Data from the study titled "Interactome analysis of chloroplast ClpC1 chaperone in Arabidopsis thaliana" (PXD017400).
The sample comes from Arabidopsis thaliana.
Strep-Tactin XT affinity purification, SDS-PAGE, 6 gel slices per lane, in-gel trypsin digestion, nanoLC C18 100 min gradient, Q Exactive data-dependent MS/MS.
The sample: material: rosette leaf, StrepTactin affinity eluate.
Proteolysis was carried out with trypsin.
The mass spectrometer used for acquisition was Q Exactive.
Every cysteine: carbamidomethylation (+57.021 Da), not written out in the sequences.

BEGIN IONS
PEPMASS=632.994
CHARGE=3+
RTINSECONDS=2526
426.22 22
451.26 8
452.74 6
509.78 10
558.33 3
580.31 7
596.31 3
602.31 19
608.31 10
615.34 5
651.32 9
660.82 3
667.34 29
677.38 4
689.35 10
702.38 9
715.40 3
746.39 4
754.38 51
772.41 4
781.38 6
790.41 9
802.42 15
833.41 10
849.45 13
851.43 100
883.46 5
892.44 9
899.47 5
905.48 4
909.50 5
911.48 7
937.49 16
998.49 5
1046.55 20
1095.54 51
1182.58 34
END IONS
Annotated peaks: 451.26 (y3 +IYR); 580.31 (y4 +E); 667.34 (y5 +S); 754.38 (y6 +S); 851.43 (y7 +P); 426.22 (y7++); 998.49 (y8 +F); 1095.54 (y9 +P); 1182.58 (y10 +S); 790.41 (y13++ +FLH); 892.44 (y15++ +GF); 715.40 (b6); 802.42 (b7 +S); 899.47 (b8 +P); 1046.55 (b9 +F); 833.41 (y7-H2O); 651.32 (y11-H2O++); 781.38 (y13-H2O++)
Possible sequences:
1. LGFFLHSPFPSSEIYR, almost certain, 98%
Modifications: none
Formula: C92H129N21O23
Calculated monoisotopic mass: 1895.9570 Da
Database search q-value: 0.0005
Precursor neutral mass: 1895.960 Da
Stretches of unproven order: G2-F3, F4-H6, I14-R16